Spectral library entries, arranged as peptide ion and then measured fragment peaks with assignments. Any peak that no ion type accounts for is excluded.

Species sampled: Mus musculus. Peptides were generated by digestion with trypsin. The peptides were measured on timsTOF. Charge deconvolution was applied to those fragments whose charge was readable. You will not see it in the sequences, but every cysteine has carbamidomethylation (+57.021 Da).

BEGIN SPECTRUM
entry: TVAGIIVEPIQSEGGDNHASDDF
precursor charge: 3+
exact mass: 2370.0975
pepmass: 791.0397
mz	Height (%)	label
166.086	28.5	y_1
173.128	100.0	a_2
201.123	55.1	b_2
242.150	27.7	int(AGI)
272.159	10.8	b_3
281.113	11.9	y_2
284.196	13.0	int(GII)
329.182	25.2	b_4
339.203	40.8	int(PIQ)
341.218	9.7	int(VAGI)
355.235	14.2	int(AGII)
414.271	18.3	a_5
424.255	43.8	b_5-H2O
442.266	35.4	b_5
537.338	25.3	b_6-H2O
555.351	19.7	b_6
636.405	9.3	b_7-H2O
765.453	15.2	b_8-H2O
783.465	19.1	b_8
805.301	9.3	y_7
977.352	10.1	y_9
1016.367	8.6	y_10-H2O
1034.378	54.0	y_10
1163.411	10.0	y_11
1360.503	12.7	y_13-H2O
1361.480	17.4	y_13-NH3
1588.658	32.6	y_15
END SPECTRUM
Estimated confidence: 99%